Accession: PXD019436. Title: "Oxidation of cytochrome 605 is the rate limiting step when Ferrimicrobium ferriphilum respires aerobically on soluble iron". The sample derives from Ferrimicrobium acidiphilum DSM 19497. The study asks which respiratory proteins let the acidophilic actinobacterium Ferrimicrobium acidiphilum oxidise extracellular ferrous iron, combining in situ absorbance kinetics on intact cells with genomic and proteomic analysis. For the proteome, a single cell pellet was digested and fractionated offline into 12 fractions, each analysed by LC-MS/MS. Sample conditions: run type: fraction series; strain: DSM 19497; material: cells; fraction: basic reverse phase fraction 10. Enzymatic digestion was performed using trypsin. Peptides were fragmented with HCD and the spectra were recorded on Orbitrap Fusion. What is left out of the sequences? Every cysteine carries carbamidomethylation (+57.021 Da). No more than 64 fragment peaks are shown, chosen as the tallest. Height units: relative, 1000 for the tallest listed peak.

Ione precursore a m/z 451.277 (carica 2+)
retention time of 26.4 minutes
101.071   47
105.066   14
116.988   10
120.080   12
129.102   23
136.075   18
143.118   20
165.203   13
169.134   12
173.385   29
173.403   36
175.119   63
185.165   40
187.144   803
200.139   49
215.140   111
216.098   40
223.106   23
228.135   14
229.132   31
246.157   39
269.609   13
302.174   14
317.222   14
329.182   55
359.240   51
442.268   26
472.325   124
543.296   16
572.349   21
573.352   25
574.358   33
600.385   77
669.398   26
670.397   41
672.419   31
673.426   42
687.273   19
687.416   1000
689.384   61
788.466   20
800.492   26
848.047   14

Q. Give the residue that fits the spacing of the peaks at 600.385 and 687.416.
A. Subtraction gives 87.031, which matches the residue mass of serine (S) (87.032).

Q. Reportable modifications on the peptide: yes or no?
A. Negative.

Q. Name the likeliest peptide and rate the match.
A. TISQLIAR
ID confidence: very high

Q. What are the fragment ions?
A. 101.071 = imm(Q), 175.119 = y1, 187.144 = a2, 215.140 = b2, 216.098 = SQ internal, 229.132 = y2-NH3, 246.157 = y2, 302.174 = b3, 329.182 = ISQ internal, 359.240 = y3, 442.268 = prec-H2O++, 472.325 = y4, 600.385 = y5, 670.397 = y6-NH3, 687.416 = y6, 800.492 = y7

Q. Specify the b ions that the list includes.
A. b2 and b3.